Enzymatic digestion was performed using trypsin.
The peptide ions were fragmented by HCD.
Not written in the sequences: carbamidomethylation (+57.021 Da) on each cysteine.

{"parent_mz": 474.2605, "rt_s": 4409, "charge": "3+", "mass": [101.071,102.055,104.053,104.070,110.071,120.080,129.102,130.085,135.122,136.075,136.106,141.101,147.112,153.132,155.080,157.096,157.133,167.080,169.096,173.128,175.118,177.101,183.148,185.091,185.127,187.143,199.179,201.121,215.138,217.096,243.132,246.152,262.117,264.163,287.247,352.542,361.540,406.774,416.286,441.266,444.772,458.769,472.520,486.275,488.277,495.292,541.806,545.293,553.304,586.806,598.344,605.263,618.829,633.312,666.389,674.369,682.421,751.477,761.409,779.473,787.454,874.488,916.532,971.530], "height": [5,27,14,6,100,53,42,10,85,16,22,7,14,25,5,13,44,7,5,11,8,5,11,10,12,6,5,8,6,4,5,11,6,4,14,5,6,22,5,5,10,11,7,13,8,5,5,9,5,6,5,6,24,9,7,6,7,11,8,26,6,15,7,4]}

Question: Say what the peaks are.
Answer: 101.07: imm Q; 102.06: imm E; 120.08: imm F; 129.10: y1-H2O; 130.09: y1-NH3; 147.11: y1; 157.13: a2; 185.13: b2; 201.12: y2-NH3; 488.28: y9^2; 545.29: y10^2; 618.83: y11^2; 633.31: y6; 761.41: y7; 874.49: y8

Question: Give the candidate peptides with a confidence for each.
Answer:
1. ALFNTLKEQASAK (prob. 0.99)

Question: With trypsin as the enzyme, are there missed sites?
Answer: The number of missed sites is 1: after K7.

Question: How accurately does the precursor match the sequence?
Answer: Error -8.8 ppm vs. calculated m/z 474.2647.

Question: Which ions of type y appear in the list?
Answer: y1, y6, y7, y8, y9, y10 and y11.

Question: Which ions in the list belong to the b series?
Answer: b2.